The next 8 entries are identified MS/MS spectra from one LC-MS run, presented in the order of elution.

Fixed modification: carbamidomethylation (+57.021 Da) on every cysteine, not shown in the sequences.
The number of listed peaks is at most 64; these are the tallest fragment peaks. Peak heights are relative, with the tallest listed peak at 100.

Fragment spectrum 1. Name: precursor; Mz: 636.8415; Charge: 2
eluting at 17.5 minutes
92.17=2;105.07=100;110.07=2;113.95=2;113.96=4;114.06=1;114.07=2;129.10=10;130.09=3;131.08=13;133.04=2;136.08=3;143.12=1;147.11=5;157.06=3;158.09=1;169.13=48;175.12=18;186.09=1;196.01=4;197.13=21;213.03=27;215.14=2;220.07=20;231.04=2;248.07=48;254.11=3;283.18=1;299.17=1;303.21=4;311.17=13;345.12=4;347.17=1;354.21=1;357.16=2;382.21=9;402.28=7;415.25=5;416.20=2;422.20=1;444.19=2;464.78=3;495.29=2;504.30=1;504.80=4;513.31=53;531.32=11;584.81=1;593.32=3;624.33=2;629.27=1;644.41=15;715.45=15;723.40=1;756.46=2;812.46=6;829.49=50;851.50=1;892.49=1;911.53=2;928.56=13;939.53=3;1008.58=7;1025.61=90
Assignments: 175.12 -> y1 | 303.21 -> y2 | 402.28 -> y3 | 531.32 -> y4 | 644.41 -> y5 | 715.45 -> y6 | 829.49 -> y7 | 415.25 -> y7^2 | 928.56 -> y8 | 464.78 -> y8^2 | 1025.61 -> y9 | 513.31 -> y9^2 | 593.32 -> y10^2 | 248.07 -> b2 | 345.12 -> b3 | 444.19 -> b4 | 629.27 -> b6 | 158.09 -> y1-17 | 812.46 -> y7-17 | 911.53 -> y8-17 | 1008.58 -> y9-17 | 504.30 -> y9-18^2 | 504.80 -> y9-17^2 | 584.81 -> y10-17^2 | 220.07 -> a2 | 416.20 -> a4 | 169.13 -> internal PV-28 | 186.09 -> internal NA | 197.13 -> internal PV | 299.17 -> internal NAI | 311.17 -> internal PVN | 357.16 -> internal CPV | 382.21 -> internal PVNA | 495.29 -> internal PVNAI | 624.33 -> internal PVNAIE | 133.04 -> imm(C(cam))
Best match: SCPVNAIEVKR
Match confidence: secure
Residues the ladder does not order: none

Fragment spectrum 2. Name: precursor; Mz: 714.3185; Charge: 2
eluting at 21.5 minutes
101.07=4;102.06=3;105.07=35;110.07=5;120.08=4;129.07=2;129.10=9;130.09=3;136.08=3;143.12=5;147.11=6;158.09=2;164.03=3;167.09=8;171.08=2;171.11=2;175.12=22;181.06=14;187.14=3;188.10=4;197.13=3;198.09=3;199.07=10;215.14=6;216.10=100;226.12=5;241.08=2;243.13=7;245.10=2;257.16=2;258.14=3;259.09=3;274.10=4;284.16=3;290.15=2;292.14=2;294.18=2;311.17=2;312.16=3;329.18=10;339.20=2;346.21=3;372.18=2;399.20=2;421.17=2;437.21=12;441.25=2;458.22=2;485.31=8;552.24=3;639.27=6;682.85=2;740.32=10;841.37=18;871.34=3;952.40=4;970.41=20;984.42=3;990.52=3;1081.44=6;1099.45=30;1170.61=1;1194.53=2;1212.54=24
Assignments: 175.12 -> y1 | 290.15 -> y2 | 437.21 -> y3 | 552.24 -> y4 | 639.27 -> y5 | 740.32 -> y6 | 841.37 -> y7 | 970.41 -> y8 | 1099.45 -> y9 | 1212.54 -> y10 | 216.10 -> b2 | 329.18 -> b3 | 458.22 -> b4 | 158.09 -> y1-17 | 952.40 -> y8-18 | 1081.44 -> y9-18 | 1194.53 -> y10-18 | 198.09 -> b2-18 | 199.07 -> b2-17 | 311.17 -> b3-18 | 312.16 -> b3-17 | 188.10 -> a2 | 215.14 -> internal IE-28 | 241.08 -> internal EE-18 | 243.13 -> internal IE | 259.09 -> internal EE | 372.18 -> internal IEE | 101.07 -> imm(Q) | 102.06 -> imm(E) | 120.08 -> imm(F)
Best match: SQIEETTSDFDR
Match confidence: secure
Residues the ladder does not order: S1-Q2

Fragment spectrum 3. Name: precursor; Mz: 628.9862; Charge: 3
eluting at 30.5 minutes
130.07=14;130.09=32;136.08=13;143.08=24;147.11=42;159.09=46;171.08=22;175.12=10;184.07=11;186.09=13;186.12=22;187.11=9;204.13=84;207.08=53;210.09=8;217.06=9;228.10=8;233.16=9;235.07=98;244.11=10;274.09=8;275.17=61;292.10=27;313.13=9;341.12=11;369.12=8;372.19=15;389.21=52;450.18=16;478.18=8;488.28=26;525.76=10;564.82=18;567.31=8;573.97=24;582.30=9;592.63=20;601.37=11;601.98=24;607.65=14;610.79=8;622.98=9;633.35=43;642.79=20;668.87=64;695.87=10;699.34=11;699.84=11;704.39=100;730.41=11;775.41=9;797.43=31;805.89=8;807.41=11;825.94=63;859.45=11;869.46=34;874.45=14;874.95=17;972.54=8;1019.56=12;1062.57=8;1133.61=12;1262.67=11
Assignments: 147.11 -> y1 | 204.13 -> y2 | 275.17 -> y3 | 389.21 -> y4 | 488.28 -> y5 | 601.37 -> y6 | 730.41 -> y7 | 859.45 -> y8 | 972.54 -> y9 | 564.82 -> y10^2 | 633.35 -> y11^2 | 668.87 -> y12^2 | 704.39 -> y13^2 | 797.43 -> y14^2 | 825.94 -> y15^2 | 869.46 -> y16^2 | 235.07 -> b2 | 292.10 -> b3 | 478.18 -> b4 | 642.79 -> b11^2 | 699.34 -> b12^2 | 805.89 -> b14^2 | 130.09 -> y1-17 | 186.12 -> y2-18 | 187.11 -> y2-17 | 372.19 -> y4-17 | 695.87 -> y13-17^2 | 171.08 -> b2-64 | 217.06 -> b2-18 | 228.10 -> b3-64 | 274.09 -> b3-18 | 207.08 -> a2 | 450.18 -> a4 | 607.65 -> parent-64^3 | 622.98 -> parent-18^3 | 143.08 -> internal AA | 186.09 -> internal NA | 244.11 -> internal GW | 159.09 -> imm(W) | 699.84 -> b12^2 iso1
Best match: M(+15.99)SGWAAHRIEEIVNAGK
Match confidence: secure
Residues the ladder does not order: none

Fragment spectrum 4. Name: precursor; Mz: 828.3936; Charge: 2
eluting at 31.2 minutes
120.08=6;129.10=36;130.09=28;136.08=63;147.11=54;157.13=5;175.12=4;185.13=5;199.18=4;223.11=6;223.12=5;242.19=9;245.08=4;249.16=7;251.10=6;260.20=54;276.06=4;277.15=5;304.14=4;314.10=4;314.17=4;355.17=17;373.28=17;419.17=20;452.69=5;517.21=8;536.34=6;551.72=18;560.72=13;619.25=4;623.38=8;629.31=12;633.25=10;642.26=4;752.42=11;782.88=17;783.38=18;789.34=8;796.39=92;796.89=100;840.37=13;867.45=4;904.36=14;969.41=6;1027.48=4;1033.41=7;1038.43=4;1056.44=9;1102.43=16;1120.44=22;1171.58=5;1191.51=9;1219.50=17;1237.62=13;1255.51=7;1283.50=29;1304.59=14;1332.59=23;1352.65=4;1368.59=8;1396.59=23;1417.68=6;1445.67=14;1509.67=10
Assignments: 147.11 -> y1 | 260.20 -> y2 | 373.28 -> y3 | 536.34 -> y4 | 623.38 -> y5 | 752.42 -> y6 | 867.45 -> y7 | 1027.48 -> y8 | 1237.62 -> y10 | 1352.65 -> y11 | 304.14 -> b2 | 419.17 -> b3 | 629.31 -> b5 | 789.34 -> b6 | 904.36 -> b7 | 452.69 -> b7^2 | 1033.41 -> b8 | 517.21 -> b8^2 | 1120.44 -> b9 | 560.72 -> b9^2 | 1283.50 -> b10 | 642.26 -> b10^2 | 1396.59 -> b11 | 1509.67 -> b12 | 129.10 -> y1-18 | 130.09 -> y1-17 | 242.19 -> y2-18 | 355.17 -> b3-64 | 840.37 -> b7-64 | 969.41 -> b8-64 | 1056.44 -> b9-64 | 1102.43 -> b9-18 | 551.72 -> b9-18^2 | 1219.50 -> b10-64 | 633.25 -> b10-18^2 | 1332.59 -> b11-64 | 1445.67 -> b12-64 | 1255.51 -> a10 | 1368.59 -> a11 | 796.39 -> parent-64^2 | 223.11 -> internal SY-28 | 245.08 -> internal DE | 249.16 -> internal YL-28 | 251.10 -> internal SY | 276.06 -> internal CD | 277.15 -> internal YL | 136.08 -> imm(Y) | 796.89 -> parent-64^2 iso1
Best match: M(+15.99)RDPLCDESYLLK
Match confidence: secure
Residues the ladder does not order: M1-R2, P4-L5

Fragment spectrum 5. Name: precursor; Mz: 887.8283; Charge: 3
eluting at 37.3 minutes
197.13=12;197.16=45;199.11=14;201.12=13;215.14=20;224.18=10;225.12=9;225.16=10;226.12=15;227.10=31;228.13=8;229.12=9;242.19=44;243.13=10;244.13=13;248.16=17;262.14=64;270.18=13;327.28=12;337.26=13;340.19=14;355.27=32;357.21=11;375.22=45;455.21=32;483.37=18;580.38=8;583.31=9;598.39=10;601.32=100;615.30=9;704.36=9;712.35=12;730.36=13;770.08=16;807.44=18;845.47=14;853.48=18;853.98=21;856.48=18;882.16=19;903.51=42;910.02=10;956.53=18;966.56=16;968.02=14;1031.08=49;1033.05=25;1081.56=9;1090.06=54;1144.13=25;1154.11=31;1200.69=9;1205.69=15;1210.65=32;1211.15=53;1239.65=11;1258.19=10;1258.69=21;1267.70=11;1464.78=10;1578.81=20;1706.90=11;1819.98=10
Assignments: 262.14 -> y2 | 375.22 -> y3 | 601.32 -> y5 | 730.36 -> y6 | 956.53 -> y8 | 1239.65 -> y11 | 903.51 -> y16^2 | 968.02 -> y17^2 | 1090.06 -> y19^2 | 1154.11 -> y20^2 | 1210.65 -> y21^2 | 807.44 -> y21^3 | 242.19 -> b2 | 355.27 -> b3 | 483.37 -> b4 | 598.39 -> b5 | 856.48 -> b7 | 853.48 -> b15^2 | 910.02 -> b16^2 | 966.56 -> b17^2 | 1031.08 -> b18^2 | 1144.13 -> b20^2 | 1258.19 -> b22^2 | 244.13 -> y2-18 | 357.21 -> y3-18 | 583.31 -> y5-18 | 712.35 -> y6-18 | 1258.69 -> y22-17^2 | 224.18 -> b2-18 | 225.16 -> b2-17 | 337.26 -> b3-18 | 580.38 -> b5-18 | 327.28 -> a3 | 882.16 -> parent-17^3 | 197.13 -> internal IT-18 | 199.11 -> internal EP-28 | 201.12 -> internal TV | 215.14 -> internal IT | 225.12 -> internal IE-18 | 227.10 -> internal EP | 229.12 -> internal DL | 243.13 -> internal IE | 340.19 -> internal EPI | 455.21 -> internal PELD | 853.98 -> b15^2 iso1 | 1211.15 -> y21^2 iso1
Best match: KILKDEEPITVRPADLIEPELDK
Match confidence: secure
Residues the ladder does not order: K1-I2, P8-R12, P13-D15, P19-E20

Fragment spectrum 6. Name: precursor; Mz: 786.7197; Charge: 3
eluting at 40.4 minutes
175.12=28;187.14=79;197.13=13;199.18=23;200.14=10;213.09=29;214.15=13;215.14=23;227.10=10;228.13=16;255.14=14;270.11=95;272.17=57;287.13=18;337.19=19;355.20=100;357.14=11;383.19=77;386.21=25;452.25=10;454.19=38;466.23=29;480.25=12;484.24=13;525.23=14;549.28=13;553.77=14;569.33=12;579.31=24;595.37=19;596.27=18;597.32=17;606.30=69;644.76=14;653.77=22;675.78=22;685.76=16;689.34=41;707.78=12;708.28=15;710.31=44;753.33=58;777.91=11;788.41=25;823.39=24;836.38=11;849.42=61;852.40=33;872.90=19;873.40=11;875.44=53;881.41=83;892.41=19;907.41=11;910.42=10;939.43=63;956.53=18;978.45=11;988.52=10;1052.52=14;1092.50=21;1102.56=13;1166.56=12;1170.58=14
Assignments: 175.12 -> y1 | 272.17 -> y2 | 386.21 -> y3 | 549.28 -> y4 | 606.30 -> y5 | 753.33 -> y6 | 852.40 -> y7 | 939.43 -> y8 | 1052.52 -> y9 | 1166.56 -> y10 | 881.41 -> y17^2 | 215.14 -> b2 | 484.24 -> b5 | 597.32 -> b6 | 255.14 -> y2-17 | 689.34 -> y6-64 | 788.41 -> y7-64 | 875.44 -> y8-64 | 988.52 -> y9-64 | 1102.56 -> y10-64 | 849.42 -> y17-64^2 | 872.90 -> y17-17^2 | 197.13 -> b2-18 | 466.23 -> b5-18 | 579.31 -> b6-18 | 187.14 -> a2 | 569.33 -> a6 | 270.11 -> internal PDG | 357.14 -> internal PGSD | 383.19 -> internal IPDG | 454.19 -> internal PPGSD | 480.25 -> internal PDGIP | 525.23 -> internal PPGSDA
Best match: TIPDGIPPGSDAANLSVM(+15.99)GYNPR
Match confidence: secure
Residues the ladder does not order: T1-I2, P3-G5, P7-A13

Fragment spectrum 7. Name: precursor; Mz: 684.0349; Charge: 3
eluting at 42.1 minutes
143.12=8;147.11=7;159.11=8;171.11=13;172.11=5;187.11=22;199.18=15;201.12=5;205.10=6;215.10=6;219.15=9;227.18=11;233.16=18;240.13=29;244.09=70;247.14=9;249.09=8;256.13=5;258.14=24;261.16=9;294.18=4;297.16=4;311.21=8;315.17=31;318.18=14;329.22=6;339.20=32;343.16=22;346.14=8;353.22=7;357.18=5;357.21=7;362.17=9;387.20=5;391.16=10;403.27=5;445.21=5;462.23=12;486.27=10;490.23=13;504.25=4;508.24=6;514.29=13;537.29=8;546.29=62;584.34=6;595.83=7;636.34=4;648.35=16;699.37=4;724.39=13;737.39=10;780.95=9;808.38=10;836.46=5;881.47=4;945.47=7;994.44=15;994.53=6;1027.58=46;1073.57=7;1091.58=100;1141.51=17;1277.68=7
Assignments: 147.11 -> y1 | 508.24 -> y4 | 636.34 -> y5 | 737.39 -> y6 | 994.53 -> y9 | 1091.58 -> y10 | 546.29 -> y10^2 | 595.83 -> y11^2 | 1277.68 -> y12 | 724.39 -> y14^2 | 244.09 -> b3 | 343.16 -> b4 | 490.23 -> b5 | 329.22 -> y3-64 | 1027.58 -> y10-64 | 1073.57 -> y10-18 | 514.29 -> y10-64^2 | 537.29 -> y10-18^2 | 315.17 -> a4 | 462.23 -> a5 | 240.13 -> internal GLS-18 | 256.13 -> internal PGT | 258.14 -> internal GLS | 318.18 -> internal FIG | 357.21 -> internal GLSV | 362.17 -> internal DVF | 584.34 -> internal PGTVTK
Best match: GADVFIGLSVPGTVTKDM(+15.99)VK
Match confidence: secure
Residues the ladder does not order: G1-D3, G7-L8, G12-V14, D17-V19
Likely also present: LLFGECPFTQR [z=2] - 227.18 -> b2 | 648.35 -> y5 | 808.38 -> y6 | 994.44 -> y8 | 1141.51 -> y9

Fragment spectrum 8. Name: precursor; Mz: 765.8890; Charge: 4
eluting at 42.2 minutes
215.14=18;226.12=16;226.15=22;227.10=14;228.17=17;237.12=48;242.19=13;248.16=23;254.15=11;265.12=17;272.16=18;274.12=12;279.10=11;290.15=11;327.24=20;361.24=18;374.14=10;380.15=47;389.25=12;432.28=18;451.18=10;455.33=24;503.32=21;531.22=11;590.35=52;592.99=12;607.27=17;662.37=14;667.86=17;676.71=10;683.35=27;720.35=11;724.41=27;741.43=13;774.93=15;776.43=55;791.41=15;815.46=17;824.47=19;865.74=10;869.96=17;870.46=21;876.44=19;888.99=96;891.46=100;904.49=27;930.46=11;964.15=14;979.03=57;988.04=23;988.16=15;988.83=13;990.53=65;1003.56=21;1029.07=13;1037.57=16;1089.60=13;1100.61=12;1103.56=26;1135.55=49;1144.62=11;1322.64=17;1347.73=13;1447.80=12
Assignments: 389.25 -> y3 | 662.37 -> y5 | 791.41 -> y6 | 904.49 -> y7 | 1003.56 -> y8 | 1347.73 -> y11 | 869.96 -> y14^2 | 930.46 -> y23^3 | 964.15 -> y24^3 | 272.16 -> b3 | 1322.64 -> b12 | 254.15 -> b3-18 | 870.46 -> y14^2 iso1
Best match: VATYDLKPEM(+15.99)SAYEVTDKVLECINKK
Match confidence: probable
Residues the ladder does not order: V1-A2, Y4-A12, Y13-V15, T16-K18, C22-I23, N24-K26

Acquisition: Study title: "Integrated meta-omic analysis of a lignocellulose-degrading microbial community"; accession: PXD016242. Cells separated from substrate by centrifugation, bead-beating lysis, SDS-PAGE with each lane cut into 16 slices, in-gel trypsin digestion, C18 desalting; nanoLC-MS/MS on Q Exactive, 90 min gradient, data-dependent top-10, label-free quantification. Conditions of this sample: organism: SEM1b microbial consortium (Ruminiclostridium thermocellum, Coprothermobacter proteolyticus, Methanothermobacter thermautotrophicus and others); material: cells from culture; medium: spruce cellulose medium; time: 23 h. The protein sample was treated with trypsin for digestion. Note that the data were acquired on Q Exactive with HCD fragmentation.